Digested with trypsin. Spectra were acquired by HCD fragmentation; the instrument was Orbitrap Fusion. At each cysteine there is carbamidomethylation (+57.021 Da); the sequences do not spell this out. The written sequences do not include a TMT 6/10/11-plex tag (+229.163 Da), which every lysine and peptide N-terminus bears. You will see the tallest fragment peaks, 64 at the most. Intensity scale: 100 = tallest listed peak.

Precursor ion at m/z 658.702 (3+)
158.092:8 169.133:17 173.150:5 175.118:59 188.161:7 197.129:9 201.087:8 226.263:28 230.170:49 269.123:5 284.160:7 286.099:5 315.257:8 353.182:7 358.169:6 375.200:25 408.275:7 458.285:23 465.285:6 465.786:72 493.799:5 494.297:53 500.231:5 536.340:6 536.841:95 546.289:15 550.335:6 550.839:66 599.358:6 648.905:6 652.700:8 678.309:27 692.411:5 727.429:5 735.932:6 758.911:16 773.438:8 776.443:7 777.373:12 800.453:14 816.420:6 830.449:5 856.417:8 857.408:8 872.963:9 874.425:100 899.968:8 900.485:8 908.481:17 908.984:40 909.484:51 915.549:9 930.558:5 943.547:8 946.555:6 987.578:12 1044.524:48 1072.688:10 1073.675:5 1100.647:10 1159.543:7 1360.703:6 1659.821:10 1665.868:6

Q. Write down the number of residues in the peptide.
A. Residues: 14.

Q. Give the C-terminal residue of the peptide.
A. Arginine [R].

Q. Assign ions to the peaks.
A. 175.12 -> y1 +R | 375.20 -> y3 +AE | 678.31 -> y6 +SSE | 777.37 -> y7 +V | 874.43 -> y8 +P | 1044.52 -> y10 +GI | 1159.54 -> y11 +D | 758.91 -> y12++ +K | 816.42 -> y13++ +D | 458.29 -> b2 +LD | 408.28 -> b3++ +K | 930.56 -> b4 +D | 465.79 -> b4++ | 987.58 -> b5 +G | 494.30 -> b5++ | 550.84 -> b6++ +I | 599.36 -> b7++ +P | 648.91 -> b8++ +V | 692.41 -> b9++ +S | 735.93 -> b10++ +S | 800.45 -> b11++ +E | 900.49 -> b13++ +AE | 158.09 -> y1-NH3 | 358.17 -> y3-NH3 | 856.42 -> y8-H2O | 857.41 -> y8-NH3 | 727.43 -> b10-NH3++ | 315.26 -> a1 | 652.70 -> precursor-H2O+++ | 169.13 -> int. PV-CO | 197.13 -> int. PV | 201.09 -> int. EA | 284.16 -> int. PVS | 500.23 -> int. PVSSE | 230.17 -> intact tag

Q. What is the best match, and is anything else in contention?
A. LDKDGIPVSSEAER (confident)

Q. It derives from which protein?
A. Endoplasmic reticulum-Golgi intermediate compartment protein 3 (ERGIC3, Q9Y282), residues 108 to 121.

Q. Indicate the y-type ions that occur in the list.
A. y1, y3, y6, y7, y8, y10, y11, y12 and y13.

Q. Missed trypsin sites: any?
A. The number of missed sites is 1: after K3.

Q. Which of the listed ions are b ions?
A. b2, b3, b4, b5, b6, b7, b8, b9, b10, b11 and b13.